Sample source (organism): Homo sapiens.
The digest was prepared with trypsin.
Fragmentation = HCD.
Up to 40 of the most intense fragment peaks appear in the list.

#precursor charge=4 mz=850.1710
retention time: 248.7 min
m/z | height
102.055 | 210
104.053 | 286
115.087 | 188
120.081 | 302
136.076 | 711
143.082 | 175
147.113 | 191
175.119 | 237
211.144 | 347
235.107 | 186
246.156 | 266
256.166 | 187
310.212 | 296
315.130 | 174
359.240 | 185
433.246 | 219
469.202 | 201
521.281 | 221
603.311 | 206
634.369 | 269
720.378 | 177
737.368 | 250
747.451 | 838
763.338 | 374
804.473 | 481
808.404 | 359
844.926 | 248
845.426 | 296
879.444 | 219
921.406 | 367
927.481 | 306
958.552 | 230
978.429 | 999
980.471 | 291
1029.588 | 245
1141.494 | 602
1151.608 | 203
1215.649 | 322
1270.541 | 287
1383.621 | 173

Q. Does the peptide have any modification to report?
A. The answer is yes: carbamylation on the N-terminus and carbamidomethylation on C28.

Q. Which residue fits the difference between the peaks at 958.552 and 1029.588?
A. Between the peaks lies a gap of 71.036, matching alanine (A), for which the residue mass is 71.037.

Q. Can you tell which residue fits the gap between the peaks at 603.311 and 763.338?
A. The spacing comes out at 160.027. That corresponds to cysteine (C) with carbamidomethylation, residue mass 160.031.

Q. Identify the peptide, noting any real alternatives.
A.
1. (carb)-VLGAHILGPGAGEMVNEAALALEYGASC(cam)EDIAR (very strong)

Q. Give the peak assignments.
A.
- 102.055: Imm-E
- 104.053: Imm-M
- 115.087: a1
- 136.076: Imm-Y
- 143.082: b1
- 175.119: y1
- 246.156: y2
- 256.166: b2
- 315.130: internal NEA
- 359.240: y3
- 521.281: b5
- 603.311: y5
- 634.369: b6
- 747.451: b7
- 763.338: y6
- 804.473: b8
- 844.926: b17++
- 845.426: b17++ isotope
- 921.406: y8
- 958.552: b10
- 978.429: y9
- 1029.588: b11
- 1141.494: y10
- 1215.649: b13
- 1270.541: y11
- 1383.621: y12

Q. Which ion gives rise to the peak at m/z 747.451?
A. It is b7 at m/z 747.451: the first 7 residues (VLGAHIL), charge 1+.

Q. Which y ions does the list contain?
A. y1, y2, y3, y5, y6, y8, y9, y10, y11 and y12.